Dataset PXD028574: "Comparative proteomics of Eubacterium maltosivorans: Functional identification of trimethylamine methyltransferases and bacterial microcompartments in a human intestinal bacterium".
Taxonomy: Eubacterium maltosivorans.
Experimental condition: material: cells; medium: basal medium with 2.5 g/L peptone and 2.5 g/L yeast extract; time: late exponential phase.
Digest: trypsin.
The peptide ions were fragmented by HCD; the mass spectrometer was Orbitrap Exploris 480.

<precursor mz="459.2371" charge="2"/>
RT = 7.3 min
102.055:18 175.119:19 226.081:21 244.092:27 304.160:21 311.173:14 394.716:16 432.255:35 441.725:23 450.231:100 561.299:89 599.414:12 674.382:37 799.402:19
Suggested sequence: ENIEKER
P(correct): 0.99
Modified residues: none; Chemical formula: C37H64N12O15; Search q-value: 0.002; Source protein: Rubrerythrin family protein (CPZ25_011190, A0A4P9C8N2); Position in protein: 148-154; Organism: Eubacterium maltosivorans; Observed mass: 916.460 Da; Residues whose order the peaks leave open: none
Fragment ions: 102.055 -> a_1, 175.119 -> y_1, 226.081 -> b_2-H2O, 244.092 -> b_2, 304.160 -> y_2, 394.716 -> y_6++, 432.255 -> y_3, 450.231 -> parent-H2O++, 561.299 -> y_4, 674.382 -> y_5